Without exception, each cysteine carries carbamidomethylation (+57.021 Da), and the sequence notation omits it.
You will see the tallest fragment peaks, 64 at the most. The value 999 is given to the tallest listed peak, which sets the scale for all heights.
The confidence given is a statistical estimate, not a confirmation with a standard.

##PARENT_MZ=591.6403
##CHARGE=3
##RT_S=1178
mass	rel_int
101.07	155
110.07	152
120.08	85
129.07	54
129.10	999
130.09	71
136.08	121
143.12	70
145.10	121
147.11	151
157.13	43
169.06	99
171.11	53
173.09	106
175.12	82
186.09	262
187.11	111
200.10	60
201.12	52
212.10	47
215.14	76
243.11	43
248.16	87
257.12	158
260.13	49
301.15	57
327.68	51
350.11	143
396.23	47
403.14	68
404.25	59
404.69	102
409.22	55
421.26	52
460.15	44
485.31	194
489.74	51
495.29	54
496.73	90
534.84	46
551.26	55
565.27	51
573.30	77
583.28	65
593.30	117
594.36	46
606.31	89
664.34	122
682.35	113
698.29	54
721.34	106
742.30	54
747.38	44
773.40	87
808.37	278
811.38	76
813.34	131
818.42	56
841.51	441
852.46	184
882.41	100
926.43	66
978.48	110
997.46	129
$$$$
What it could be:
- SALHSSVLGLSDSDKEK, 99%
Molecular formula: C74H125N21O29; Calculated monoisotopic mass: 1771.8952 Da; Error: +2.2 ppm; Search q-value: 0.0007; Neutral mass: 1771.899 Da; Specificity: one end was not made by the enzyme
Ions assigned:
- y1, 147.11
- y3, 404.25
- y5, 606.31
- y6, 721.34
- y7, 808.37
- y7++, 404.69
- y9, 978.48
- y9++, 489.74
- b4, 409.22
- b6, 583.28
- b7, 682.35
- b9, 852.46
- y1-H2O, 129.10
- y1-NH3, 130.09
- b6-H2O, 565.27
- b7-H2O, 664.34
- immonium H, 110.07

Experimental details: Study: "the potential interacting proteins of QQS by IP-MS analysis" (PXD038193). Material from Arabidopsis thaliana was analysed. The peptides come from proteins digested with trypsin. Run on LTQ, fragmented with HCD.